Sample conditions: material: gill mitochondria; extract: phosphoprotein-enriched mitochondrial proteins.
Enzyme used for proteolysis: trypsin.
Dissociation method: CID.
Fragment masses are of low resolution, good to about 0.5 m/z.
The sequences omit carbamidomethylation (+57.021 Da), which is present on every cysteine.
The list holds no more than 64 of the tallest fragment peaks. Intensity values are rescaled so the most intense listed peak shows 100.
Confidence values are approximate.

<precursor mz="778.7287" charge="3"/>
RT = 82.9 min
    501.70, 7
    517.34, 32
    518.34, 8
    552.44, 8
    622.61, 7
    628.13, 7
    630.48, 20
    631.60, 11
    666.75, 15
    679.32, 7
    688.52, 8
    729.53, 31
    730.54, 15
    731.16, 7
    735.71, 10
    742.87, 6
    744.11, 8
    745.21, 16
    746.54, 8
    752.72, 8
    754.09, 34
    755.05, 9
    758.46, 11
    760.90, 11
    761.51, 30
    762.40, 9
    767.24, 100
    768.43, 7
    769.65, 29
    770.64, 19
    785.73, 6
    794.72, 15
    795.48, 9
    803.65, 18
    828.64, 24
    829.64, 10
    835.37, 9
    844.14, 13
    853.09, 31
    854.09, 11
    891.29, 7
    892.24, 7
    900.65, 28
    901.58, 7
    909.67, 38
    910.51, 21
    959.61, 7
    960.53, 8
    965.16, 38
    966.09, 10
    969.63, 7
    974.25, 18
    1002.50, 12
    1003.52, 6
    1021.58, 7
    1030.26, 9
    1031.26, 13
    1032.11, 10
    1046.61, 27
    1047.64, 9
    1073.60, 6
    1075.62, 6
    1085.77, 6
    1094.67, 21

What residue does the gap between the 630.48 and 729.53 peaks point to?
Delta = 99.05; match: valine (V) (residue mass 99.07).

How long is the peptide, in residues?
Its length is 22 residues.

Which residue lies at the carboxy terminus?
Lysine (K).

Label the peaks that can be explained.
517.34 y4
630.48 y5 +L
729.53 y6 +V
828.64 y7 +V
959.61 y8 +M
1073.60 y9 +N
731.16 y13++
1002.50 b10
552.44 b11++ +T
688.52 b14++ +GTN
754.09 b15++ +M
853.09 b17++ +VV
909.67 b18++ +L
974.25 b19++ +E
1094.67 b21++ +LQ
969.63 y18-H2O++
844.14 b17-H2O++
900.65 b18-H2O++
965.16 b19-H2O++
1021.58 b20-H2O++
803.65 b16++ or y14-H2O++
518.34 y4 13C
730.54 y6 13C
829.64 y7 13C
1003.52 b10 13C

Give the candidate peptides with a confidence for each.
AIGHSSASYQTGTNMVVLELQK
Conf.: near certain

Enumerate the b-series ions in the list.
b10, b11, b14, b15, b17, b18, b19 and b21.

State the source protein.
C1q domain-containing protein (A0A8W8JAD1), residues 324 to 345 (shared; other genes: 1).

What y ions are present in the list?
y4, y5, y6, y7, y8, y9 and y13.